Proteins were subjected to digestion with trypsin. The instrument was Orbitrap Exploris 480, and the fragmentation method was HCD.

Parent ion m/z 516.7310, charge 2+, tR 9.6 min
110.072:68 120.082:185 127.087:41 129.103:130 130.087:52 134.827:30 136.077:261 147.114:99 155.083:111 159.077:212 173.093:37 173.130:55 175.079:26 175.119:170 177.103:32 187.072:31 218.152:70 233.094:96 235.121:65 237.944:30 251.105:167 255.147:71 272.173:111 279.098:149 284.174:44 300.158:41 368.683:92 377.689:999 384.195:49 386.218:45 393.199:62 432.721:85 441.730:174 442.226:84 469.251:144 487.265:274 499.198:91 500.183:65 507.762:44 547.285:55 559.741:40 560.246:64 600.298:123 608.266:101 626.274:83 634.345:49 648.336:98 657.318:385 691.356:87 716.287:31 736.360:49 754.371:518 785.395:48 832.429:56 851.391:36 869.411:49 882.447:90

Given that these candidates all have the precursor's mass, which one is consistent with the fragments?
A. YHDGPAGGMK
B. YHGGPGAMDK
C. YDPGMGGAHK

Choose C, YDPGMGGAHK. Matched b and y ion counts: 2 for A, 2 for B and 8 for C.

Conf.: highly likely, 90%
Ion assignments: 110.072 [imm H], 127.087 [PG-CO internal], 129.103 [y1-H2O], 130.087 [y1-NH3], 136.077 [imm Y], 147.114 [y1], 155.083 [PG internal], 251.105 [a2], 279.098 [b2], 284.174 [y2], 377.689 [y8++], 469.251 [y5], 600.298 [y6], 657.318 [y7], 754.371 [y8], 851.391 [y9-H2O]